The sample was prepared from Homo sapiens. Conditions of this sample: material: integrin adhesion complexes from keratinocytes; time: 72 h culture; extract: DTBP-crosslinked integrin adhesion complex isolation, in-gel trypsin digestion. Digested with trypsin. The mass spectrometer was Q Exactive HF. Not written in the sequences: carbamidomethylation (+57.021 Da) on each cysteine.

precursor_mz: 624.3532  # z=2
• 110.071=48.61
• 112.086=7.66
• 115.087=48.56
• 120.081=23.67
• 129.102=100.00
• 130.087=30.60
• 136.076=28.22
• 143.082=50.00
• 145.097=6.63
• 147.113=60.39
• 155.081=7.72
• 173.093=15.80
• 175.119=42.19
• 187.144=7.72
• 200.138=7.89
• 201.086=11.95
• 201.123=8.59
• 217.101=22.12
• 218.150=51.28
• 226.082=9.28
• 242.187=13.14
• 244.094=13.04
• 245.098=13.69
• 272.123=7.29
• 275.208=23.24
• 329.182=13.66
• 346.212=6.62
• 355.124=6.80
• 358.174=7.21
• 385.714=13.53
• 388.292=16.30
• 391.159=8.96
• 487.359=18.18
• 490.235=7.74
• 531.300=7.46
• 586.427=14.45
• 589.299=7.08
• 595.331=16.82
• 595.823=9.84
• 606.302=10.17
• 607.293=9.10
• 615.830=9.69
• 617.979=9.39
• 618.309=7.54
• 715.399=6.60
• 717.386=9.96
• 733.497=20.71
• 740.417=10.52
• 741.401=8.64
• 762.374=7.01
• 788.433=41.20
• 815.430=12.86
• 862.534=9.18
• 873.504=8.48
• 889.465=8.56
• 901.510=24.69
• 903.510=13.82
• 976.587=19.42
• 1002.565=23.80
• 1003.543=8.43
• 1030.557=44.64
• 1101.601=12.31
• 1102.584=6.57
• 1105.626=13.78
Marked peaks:
147.113	y1+
275.208	y2+
388.292	y3+
487.359	y4+
586.427	y5+
733.497	y6+
862.534	y7+
976.587	y8+
1105.626	y9+
143.082	b2+
272.123	b3+
1101.601	b10+
129.102	y1-H2O+
130.087	y1-NH3+
115.087	a2+
346.212	internal FVV
391.159	internal NEF
120.081	imm F
Likeliest peptide: AAENEFVVLKK
P(correct): 99%
PTMs: none; Elemental formula: C57H94N14O17; Share of listed intensity explained: 41%; Backbone bonds with an ion: 9 of 10; Residues the ladder does not order: none